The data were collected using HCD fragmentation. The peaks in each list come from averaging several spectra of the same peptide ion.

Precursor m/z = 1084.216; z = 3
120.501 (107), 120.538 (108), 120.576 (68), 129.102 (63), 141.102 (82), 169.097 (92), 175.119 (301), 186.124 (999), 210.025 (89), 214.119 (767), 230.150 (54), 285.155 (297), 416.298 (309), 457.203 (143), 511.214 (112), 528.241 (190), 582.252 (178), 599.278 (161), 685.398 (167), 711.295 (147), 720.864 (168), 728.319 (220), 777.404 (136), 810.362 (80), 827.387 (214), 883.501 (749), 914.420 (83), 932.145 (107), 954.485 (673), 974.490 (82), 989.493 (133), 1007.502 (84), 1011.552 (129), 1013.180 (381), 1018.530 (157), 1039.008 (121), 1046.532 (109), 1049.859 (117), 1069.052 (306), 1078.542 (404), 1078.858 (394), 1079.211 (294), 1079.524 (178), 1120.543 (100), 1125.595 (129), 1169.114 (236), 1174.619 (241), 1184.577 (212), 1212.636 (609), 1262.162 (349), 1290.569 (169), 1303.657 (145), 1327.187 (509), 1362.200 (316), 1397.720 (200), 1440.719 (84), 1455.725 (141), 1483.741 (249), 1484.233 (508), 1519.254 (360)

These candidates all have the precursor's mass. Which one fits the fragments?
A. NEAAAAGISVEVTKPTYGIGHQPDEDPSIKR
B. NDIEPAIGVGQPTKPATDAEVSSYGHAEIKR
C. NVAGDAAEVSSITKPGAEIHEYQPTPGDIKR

Option C: NVAGDAAEVSSITKPGAEIHEYQPTPGDIKR. Matches (b and y ions) = 7 for A, 2 for B and 33 for C.

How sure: 99%
Peak identities: a_2 186.12, b_2 214.12, y_8 883.50, y_17++ 954.49, y_22++ 1212.64, y_28++ iso1 1484.23, precursor-NH3+++ 1078.54, y_29+++ 1013.18, y_29++ 1519.25, y_23++ 1262.16, y_25++ 1362.20, y_3 416.30, y_19++ 1069.05, y_1 175.12, b_3 285.16, y_28++ 1483.74, y_10 1174.62, y_21++ 1169.11, b_8 728.32, b_9 827.39, b_23++ 1184.58, y_26++ 1397.72, b_6 528.24, b_7-NH3 582.25, b_15++ 720.86, y_6 685.40, b_7 599.28, y_18++ 1018.53, b_8-NH3 711.30, y_11 1303.66, b_5 457.20, y_13++ 777.40, y_28+++ 989.49, y_20++ 1125.60, y_9 1011.55, b_21++ 1039.01, b_6-NH3 511.21, b_22++ 1120.54, b_15 1440.72, b_10 914.42, b_20++ 974.49, b_9-NH3 810.36, int TK 230.15